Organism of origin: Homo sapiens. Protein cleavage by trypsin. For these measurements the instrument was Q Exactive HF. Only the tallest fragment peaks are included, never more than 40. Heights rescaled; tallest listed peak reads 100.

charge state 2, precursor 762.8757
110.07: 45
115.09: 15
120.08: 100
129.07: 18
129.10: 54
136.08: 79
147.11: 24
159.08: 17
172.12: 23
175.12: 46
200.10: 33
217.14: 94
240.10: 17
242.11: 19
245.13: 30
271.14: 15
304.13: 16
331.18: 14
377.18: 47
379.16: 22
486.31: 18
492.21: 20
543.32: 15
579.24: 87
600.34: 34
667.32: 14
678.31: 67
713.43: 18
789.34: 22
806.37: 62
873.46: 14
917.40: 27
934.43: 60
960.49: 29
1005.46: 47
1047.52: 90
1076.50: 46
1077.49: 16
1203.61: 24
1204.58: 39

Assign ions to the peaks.
147.11 (y1 +K), 543.32 (y5), 600.34 (y6 +G), 713.43 (y7 +L), 873.46 (y8 +C[+57.0215]), 960.49 (y9 +S), 1047.52 (y10 +S), 1203.61 (y12 +GV), 379.16 (b4), 129.10 (y1-H2O), 667.32 (y13-NH3++), 304.13 (b3-H2O), 120.08 (F immonium)

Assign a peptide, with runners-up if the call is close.
SSFGVSSC[+57.0215]LGGPLEK (prob. 99%)

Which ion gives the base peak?
m/z 120.08 is F immonium: the immonium ion of phenylalanine.

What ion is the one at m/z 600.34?
m/z 600.34 is due to y6, that is, the last 6 residues (GGPLEK), charge 1+.

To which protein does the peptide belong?
Laminin subunit alpha-3 (LAMA3, Q16787), residues 3143 to 3157.